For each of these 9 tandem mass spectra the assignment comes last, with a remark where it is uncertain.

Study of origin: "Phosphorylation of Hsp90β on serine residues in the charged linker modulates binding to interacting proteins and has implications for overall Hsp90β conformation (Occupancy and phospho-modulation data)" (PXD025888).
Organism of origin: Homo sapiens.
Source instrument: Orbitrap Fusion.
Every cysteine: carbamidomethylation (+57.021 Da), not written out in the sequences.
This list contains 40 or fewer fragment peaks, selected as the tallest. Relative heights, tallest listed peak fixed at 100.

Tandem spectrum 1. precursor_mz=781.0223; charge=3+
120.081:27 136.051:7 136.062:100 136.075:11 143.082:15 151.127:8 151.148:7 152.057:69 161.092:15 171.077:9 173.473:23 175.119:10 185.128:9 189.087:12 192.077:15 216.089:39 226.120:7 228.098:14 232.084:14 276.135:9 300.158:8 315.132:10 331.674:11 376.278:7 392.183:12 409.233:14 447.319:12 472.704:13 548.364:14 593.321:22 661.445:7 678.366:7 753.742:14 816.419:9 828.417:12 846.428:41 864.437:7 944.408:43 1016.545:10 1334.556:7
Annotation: no ion series assigned
Matches: no confident match

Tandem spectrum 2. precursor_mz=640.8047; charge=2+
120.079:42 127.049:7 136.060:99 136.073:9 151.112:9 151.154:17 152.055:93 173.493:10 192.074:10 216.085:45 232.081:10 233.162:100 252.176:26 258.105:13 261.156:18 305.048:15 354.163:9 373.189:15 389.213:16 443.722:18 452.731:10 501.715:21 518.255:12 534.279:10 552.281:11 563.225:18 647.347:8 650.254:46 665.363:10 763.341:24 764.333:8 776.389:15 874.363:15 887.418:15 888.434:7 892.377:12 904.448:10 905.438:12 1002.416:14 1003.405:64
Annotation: 120.08 imm F, 233.16 a2, 252.18 y2, 258.11 int. QE, 261.16 b2, 389.21 b3, 501.72 y9-H2O++, 518.26 b4, 552.28 y6-H3PO4, 563.23 y5, 650.25 y6, 665.36 y7-H3PO4, 763.34 y7, 764.33 y7 M+1, 874.36 y8-H2O, 892.38 y8, 1002.42 y9-H2O, 1003.41 y9-NH3
Matches:
  FIQELSGSS[Phospho]PK[Label:13C(6)15N(2)]	85%
  FIQELSGS[Phospho]SPK[Label:13C(6)15N(2)]	15%
Theoretical neutral mass: 1279.5941 Da
Protein's organism: Homo sapiens

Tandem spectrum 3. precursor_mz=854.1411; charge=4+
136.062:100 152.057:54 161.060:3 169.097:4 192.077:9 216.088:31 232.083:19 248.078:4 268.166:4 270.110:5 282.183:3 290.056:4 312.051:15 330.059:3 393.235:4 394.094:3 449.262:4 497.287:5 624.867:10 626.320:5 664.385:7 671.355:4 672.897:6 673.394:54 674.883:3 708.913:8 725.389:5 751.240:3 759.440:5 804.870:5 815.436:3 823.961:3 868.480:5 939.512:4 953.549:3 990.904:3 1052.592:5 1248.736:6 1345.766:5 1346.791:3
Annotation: no ion series assigned
Matches: unassigned

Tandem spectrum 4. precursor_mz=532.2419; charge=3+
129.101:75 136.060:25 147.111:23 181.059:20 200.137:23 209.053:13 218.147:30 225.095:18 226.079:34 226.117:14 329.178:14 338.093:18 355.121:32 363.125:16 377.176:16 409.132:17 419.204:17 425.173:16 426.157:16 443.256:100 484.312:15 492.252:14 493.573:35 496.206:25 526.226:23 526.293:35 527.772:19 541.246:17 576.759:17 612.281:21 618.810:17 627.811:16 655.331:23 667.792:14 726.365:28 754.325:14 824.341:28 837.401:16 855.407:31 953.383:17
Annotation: 129.10 y1-H2O, 147.11 y1, 200.14 y2-H2O, 218.15 y2, 225.10 b2-H2O, 226.08 b2-NH3, 226.12 int. PQ, 329.18 y3-NH3, 355.12 b3-NH3, 377.18 b7-H2O++, 425.17 b4-H2O, 426.16 b4-NH3, 443.26 y4, 492.25 y9-H3PO4++, 496.21 b5-H2O, 526.23 prec-H2O+++, 526.29 y5-H3PO4, 527.77 y10-H3PO4++, 541.25 y9++, 576.76 y10++, 612.28 y11++, 627.81 y12-H3PO4++, 655.33 y6-H3PO4, 667.79 y12-H2O++, 726.37 y7-H3PO4, 754.33 b7-NH3, 824.34 y7, 855.41 y8-H3PO4, 953.38 y8
Matches:
  QNEAAKEAET[Phospho]PQAK	99%
Theoretical neutral mass: 1593.7036 Da
Protein's organism: Homo sapiens

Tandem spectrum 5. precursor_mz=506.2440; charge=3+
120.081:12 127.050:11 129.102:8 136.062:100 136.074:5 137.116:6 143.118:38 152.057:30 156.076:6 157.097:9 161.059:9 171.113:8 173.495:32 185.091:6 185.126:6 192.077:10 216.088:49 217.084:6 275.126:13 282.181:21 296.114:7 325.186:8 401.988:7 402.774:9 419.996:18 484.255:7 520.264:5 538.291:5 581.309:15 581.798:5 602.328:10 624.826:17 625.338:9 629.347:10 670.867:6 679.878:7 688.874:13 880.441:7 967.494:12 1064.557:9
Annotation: 143.12 a2, 171.11 b2, 185.13 y1, 216.09 y3-H2O++, 282.18 y2, 484.26 y9-H3PO4++, 581.31 y11-H3PO4++, 602.33 y6-H3PO4, 624.83 y12-H3PO4++, 625.34 y12-H3PO4++ M+1, 967.49 y9-H3PO4, 1064.56 y10-H3PO4
Matches:
  AVSPPHLDGPPS[Phospho]PR[Label:13C(6)15N(4)]	99%
Theoretical neutral mass: 1515.7111 Da
Protein's organism: Homo sapiens

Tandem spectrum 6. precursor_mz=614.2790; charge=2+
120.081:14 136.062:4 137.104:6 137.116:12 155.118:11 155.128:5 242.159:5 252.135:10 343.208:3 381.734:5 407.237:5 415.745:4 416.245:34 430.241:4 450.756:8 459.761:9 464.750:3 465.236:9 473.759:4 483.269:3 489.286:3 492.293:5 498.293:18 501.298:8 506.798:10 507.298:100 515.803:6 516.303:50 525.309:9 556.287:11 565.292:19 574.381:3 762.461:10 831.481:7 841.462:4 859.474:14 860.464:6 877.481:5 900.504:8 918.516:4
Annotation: no ion series assigned
Matches: none found

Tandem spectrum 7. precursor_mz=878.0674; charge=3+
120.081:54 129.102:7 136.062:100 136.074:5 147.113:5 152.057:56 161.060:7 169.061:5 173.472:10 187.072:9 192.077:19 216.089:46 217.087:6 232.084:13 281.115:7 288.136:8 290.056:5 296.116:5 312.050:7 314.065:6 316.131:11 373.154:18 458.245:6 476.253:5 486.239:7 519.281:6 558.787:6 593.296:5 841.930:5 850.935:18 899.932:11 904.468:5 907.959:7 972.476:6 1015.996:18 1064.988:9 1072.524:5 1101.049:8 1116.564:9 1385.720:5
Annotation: 120.08 imm F, 129.10 y1-H2O, 147.11 y1, 169.06 b2-H2O, 187.07 b2, 217.09 int. SE, 316.13 b3-H2O, 373.15 b4-H2O, 486.24 b5-H2O, 519.28 y4, 558.79 y9++, 593.30 y10-H3PO4++, 850.94 y15-H3PO4++, 899.93 y15++, 904.47 y7, 907.96 y16-H3PO4++, 972.48 y17-H3PO4++, 1016.00 y18-H3PO4++, 1064.99 y18++, 1072.52 y19-H3PO4++, 1101.05 y20-H3PO4++, 1116.56 y9, 1385.72 y12-H3PO4
Matches:
  EGFGLSENPFASLS[Phospho]PDEQKDEKK	95%
Theoretical neutral mass: 2631.1742 Da
Protein's organism: Homo sapiens

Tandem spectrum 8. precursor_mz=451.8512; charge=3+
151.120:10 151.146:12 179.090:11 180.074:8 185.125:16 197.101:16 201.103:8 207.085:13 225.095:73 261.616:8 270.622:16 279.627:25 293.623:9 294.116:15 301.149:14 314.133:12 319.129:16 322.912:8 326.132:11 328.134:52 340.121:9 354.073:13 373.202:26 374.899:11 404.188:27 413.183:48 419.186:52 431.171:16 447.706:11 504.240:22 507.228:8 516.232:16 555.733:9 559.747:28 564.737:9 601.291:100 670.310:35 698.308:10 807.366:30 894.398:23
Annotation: 185.13 y1, 197.10 a2, 207.09 b2-H2O, 225.10 b2, 293.62 b5++, 301.15 y5++, 328.13 b6-H3PO4++, 373.20 y3, 404.19 y7-H3PO4++, 419.19 prec-H3PO4+++, 431.17 b4-H2O, 447.71 y8-H3PO4++, 504.24 y4, 516.23 y9-H3PO4++, 559.75 y10-H3PO4++, 601.29 y5, 670.31 y6-H3PO4, 807.37 y7-H3PO4, 894.40 y8-H3PO4
Matches:
  HSHSHS[Phospho]PMSTR[Label:13C(6)15N(4)]	99%
Theoretical neutral mass: 1352.5321 Da
Protein's organism: Homo sapiens

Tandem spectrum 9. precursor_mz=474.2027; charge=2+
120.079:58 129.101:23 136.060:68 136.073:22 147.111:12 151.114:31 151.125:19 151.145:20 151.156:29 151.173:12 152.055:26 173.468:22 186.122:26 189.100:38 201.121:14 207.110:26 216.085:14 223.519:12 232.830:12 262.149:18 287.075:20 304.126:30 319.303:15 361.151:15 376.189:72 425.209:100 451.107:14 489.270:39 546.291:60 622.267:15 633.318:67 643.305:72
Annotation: 120.08 imm F, 262.15 y2, 287.08 a2, 304.13 b3-H3PO4, 361.15 b4-H3PO4, 376.19 y3, 425.21 prec-H3PO4++, 489.27 y4, 546.29 y5, 633.32 y6
Matches:
  S[Phospho]FSGLNSR	99%
Theoretical neutral mass: 946.3910 Da
Protein's organism: Homo sapiens